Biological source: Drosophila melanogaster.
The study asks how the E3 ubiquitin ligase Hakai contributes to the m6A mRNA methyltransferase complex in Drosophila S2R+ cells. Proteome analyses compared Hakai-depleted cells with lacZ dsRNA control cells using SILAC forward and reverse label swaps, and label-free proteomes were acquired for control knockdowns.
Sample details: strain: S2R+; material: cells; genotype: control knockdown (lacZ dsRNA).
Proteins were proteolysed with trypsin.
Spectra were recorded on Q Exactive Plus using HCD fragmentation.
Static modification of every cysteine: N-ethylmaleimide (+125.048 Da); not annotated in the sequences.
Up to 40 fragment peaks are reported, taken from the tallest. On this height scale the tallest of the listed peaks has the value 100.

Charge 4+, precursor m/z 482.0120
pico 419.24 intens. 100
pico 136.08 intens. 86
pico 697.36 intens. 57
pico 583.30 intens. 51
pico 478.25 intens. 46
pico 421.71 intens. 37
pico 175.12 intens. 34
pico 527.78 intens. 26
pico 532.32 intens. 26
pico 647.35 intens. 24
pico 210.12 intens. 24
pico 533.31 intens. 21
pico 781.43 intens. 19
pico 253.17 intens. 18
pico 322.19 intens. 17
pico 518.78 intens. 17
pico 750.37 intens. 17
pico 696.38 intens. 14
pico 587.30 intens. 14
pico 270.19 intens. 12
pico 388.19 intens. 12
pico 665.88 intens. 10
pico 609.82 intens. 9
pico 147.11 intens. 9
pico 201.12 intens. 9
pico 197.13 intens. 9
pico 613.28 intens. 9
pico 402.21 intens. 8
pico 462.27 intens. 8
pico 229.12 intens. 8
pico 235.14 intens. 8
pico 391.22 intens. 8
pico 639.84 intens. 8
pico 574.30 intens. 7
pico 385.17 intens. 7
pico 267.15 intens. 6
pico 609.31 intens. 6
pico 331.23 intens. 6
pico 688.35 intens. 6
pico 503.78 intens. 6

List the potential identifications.
LRPNKGDPSAELDLPFR
Confidence in the match: secure, 99%

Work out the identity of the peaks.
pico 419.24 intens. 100 y3
pico 136.08 intens. 86 none
pico 697.36 intens. 57 b13^2
pico 583.30 intens. 51 b11^2
pico 478.25 intens. 46 none
pico 421.71 intens. 37 none
pico 175.12 intens. 34 y1
pico 527.78 intens. 26 none
pico 532.32 intens. 26 y4
pico 647.35 intens. 24 y5
pico 210.12 intens. 24 y3^2
pico 533.31 intens. 21 none
pico 781.43 intens. 19 b7
pico 253.17 intens. 18 b2-NH3
pico 322.19 intens. 17 y2
pico 518.78 intens. 17 b10^2
pico 750.37 intens. 17 none
pico 696.38 intens. 14 none
pico 587.30 intens. 14 none
pico 270.19 intens. 12 b2
pico 388.19 intens. 12 none
pico 665.88 intens. 10 none
pico 609.82 intens. 9 none
pico 147.11 intens. 9 none
pico 201.12 intens. 9 LD-CO internal
pico 197.13 intens. 9 none
pico 613.28 intens. 9 PSAELD internal
pico 402.21 intens. 8 y3-NH3
pico 462.27 intens. 8 none
pico 229.12 intens. 8 LD internal
pico 235.14 intens. 8 none
pico 391.22 intens. 8 b7^2
pico 639.84 intens. 8 b12^2
pico 574.30 intens. 7 b11-H2O^2
pico 385.17 intens. 7 PSAE internal
pico 267.15 intens. 6 none
pico 609.31 intens. 6 none
pico 331.23 intens. 6 none
pico 688.35 intens. 6 b13-H2O^2
pico 503.78 intens. 6 none
Another precursor seems to contribute: KSEIEYYAMLAK (3+, m/z 482.58): 147.11 [y1], 331.23 [y3], 462.27 [y4], 533.31 [y5], 587.30 [b5], 696.38 [y6], 750.37 [b6]